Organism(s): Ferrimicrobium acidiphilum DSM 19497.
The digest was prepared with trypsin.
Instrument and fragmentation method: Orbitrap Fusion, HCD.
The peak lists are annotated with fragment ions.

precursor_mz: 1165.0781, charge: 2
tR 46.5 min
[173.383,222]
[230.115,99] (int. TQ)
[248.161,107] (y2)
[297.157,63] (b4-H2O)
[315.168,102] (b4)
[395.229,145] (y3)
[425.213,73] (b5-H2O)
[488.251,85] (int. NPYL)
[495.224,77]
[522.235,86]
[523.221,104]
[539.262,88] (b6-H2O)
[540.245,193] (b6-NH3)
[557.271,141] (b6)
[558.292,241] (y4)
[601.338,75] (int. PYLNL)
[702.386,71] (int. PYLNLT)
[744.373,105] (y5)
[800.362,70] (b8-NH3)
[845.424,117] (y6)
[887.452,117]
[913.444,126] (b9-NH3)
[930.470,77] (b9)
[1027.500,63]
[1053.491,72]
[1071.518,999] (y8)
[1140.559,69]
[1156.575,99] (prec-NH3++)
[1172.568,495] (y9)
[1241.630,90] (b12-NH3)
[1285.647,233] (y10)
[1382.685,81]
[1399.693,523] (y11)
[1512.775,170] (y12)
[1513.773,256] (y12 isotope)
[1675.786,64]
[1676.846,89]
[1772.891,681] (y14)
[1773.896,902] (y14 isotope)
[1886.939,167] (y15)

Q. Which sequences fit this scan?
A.
1. GGVTQNPYLNLTPETWYFTK, 0.99